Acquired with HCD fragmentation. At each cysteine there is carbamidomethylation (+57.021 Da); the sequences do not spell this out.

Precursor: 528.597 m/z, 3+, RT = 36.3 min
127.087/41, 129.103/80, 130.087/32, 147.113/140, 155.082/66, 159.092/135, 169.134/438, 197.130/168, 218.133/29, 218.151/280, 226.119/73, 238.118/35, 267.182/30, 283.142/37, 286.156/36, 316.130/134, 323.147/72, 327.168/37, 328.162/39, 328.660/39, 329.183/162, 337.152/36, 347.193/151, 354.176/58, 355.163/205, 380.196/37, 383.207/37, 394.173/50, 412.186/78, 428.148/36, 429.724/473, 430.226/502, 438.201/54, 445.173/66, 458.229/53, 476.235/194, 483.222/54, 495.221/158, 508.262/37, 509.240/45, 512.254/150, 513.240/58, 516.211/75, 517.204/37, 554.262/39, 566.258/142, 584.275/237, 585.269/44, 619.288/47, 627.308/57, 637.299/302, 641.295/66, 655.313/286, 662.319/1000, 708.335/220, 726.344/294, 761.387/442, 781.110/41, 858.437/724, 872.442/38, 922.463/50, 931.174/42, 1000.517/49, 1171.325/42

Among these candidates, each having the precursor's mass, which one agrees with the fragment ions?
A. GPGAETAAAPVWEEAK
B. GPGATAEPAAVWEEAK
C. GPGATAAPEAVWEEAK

Answer A: GPGAETAAAPVWEEAK. b and y ions matched in the spectrum: 17 for A, 11 for B and 9 for C.

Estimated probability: 99%
Annotation: 127.087 [a2] | 129.103 [y1-18] | 130.087 [y1-17] | 147.113 [y1] | 155.082 [b2] | 159.092 [imm W] | 169.134 [int PV-28] | 197.130 [int PV] | 218.151 [y2] | 226.119 [int PGA] | 283.142 [b4] | 286.156 [int VW] | 316.130 [int WE] | 323.147 [y5-17^2] | 329.183 [y3-18] | 347.193 [y3] | 355.163 [int PGAE] | 383.207 [int PVW] | 394.173 [b5-18] | 412.186 [b5] | 429.724 [y7^2] | 430.226 [y7^2+i] | 445.173 [int WEE] | 458.229 [y4-18] | 476.235 [y4] | 495.221 [b6-18] | 512.254 [int PVWE] | 513.240 [b6] | 516.211 [int WEEA] | 566.258 [b7-18] | 584.275 [b7] | 637.299 [b8-18] | 641.295 [int PVWEE] | 655.313 [b8] | 662.319 [y5] | 708.335 [b9-18] | 726.344 [b9] | 761.387 [y6] | 858.437 [y7] | 922.463 [b11] | 1000.517 [y9]